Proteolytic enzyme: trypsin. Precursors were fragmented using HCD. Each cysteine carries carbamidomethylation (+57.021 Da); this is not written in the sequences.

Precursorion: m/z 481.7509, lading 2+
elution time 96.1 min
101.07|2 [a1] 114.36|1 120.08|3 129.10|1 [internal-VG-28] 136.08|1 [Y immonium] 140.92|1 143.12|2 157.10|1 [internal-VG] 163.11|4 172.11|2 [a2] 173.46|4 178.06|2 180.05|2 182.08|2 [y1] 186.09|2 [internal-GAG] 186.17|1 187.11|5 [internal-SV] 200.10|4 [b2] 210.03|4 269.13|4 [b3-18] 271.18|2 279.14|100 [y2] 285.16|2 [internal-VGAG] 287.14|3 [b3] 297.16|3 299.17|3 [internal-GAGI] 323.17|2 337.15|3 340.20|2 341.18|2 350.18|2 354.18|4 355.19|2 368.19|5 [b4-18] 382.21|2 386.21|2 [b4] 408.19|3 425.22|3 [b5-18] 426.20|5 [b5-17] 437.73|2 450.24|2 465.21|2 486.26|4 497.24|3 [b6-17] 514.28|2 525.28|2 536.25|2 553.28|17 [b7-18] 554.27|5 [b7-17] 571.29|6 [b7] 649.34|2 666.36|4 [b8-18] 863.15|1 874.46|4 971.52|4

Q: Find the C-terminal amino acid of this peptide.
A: Tyrosine, i.e. Y.

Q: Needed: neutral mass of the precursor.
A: 961.487 Da, where the mass equals 2 times (m/z − 1.00728).

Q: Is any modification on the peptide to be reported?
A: None.

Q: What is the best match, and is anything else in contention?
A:
- QASVGAGIPY (very high, 99%)

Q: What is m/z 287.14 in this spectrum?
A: m/z 287.14, ion b3, the first 3 residues (QAS), charge 1+.

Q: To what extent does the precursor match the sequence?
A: Calculated m/z 481.7507 implies an error of +0.4 ppm.